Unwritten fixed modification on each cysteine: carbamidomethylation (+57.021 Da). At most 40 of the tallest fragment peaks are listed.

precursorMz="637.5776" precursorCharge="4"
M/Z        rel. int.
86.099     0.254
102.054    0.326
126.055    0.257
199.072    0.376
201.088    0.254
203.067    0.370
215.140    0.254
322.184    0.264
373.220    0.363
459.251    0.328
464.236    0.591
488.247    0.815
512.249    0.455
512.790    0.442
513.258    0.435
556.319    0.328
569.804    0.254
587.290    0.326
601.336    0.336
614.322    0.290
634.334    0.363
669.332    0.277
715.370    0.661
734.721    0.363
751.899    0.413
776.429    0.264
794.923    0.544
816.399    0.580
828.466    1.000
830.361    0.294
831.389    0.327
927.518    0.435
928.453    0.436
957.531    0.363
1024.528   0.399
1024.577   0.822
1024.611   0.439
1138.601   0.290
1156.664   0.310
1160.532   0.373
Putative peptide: [+42.0106]-SSEPPPPPQPPTHQASVGLLDTPR
Confidence: highly likely, 90%
Precursor error: +1.9 ppm; Explained intensity: 28%; Cleavages seen: 7 of 23; Source protein: Calcium-regulated heat-stable protein 1 (CARHSP1, Q9Y2V2); Residues: 2-25; Taxon: Homo sapiens
Fragment assignments: 373.220 -> y3 | 488.247 -> y4 | 601.336 -> y5 | 957.531 -> y9 | 794.923 -> y15^2+ | 734.721 -> y21^3+ | 831.389 -> b8 | 1138.601 -> y11-H2O | 569.804 -> y11-H2O^2+ | 199.072 -> b2-H2O | 102.054 -> a1 | 86.099 -> Imm-L/I

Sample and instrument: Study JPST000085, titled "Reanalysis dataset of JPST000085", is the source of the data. Sample organism: Homo sapiens. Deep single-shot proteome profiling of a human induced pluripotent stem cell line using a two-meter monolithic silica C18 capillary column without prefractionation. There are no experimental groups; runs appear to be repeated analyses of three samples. Recorded for this sample: strain: 585A1 induced pluripotent stem cell line; material: cells. Proteins were cut into peptides with trypsin. The mass spectrometer used for acquisition was TripleTOF 5600.